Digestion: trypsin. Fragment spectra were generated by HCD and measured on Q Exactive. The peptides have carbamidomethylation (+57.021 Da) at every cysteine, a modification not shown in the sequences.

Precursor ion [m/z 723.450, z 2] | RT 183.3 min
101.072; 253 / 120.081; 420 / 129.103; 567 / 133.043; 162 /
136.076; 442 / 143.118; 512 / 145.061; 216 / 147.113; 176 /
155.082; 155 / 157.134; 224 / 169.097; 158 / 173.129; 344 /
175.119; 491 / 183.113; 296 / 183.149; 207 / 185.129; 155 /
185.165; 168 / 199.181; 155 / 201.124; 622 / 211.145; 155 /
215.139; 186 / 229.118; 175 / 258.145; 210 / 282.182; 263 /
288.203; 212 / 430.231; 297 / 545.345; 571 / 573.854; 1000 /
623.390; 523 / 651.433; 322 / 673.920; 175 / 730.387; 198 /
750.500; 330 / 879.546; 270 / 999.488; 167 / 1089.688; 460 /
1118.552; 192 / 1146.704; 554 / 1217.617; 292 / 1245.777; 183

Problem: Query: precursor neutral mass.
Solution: Multiplying (m/z − 1.00728) by 2 gives a neutral mass of 1444.885 Da.

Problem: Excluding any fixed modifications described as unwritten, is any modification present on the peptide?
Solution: No, there is none to report.

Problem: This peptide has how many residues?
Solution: A total of 13 residues.

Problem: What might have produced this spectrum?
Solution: VTVGPLEVHLLLR
ID confidence: 99%

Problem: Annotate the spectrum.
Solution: y1 175.12, y2 288.20, y5 651.43, y6 750.50, y7 879.55, y9 1089.69, y9++ 545.35, y10 1146.70, y10++ 573.85, y11 1245.78, y11++ 623.39, y12++ 673.92, b2 201.12, b2-H2O 183.11, b3-H2O 282.18, a2 173.13, int GP 155.08, int PL-CO 183.15, int PL 211.15, int EV 229.12, int TVG 258.15

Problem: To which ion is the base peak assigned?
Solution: The signal at m/z 573.854 corresponds to y10++, namely the last 10 residues (GPLEVHLLLR), charge 2+.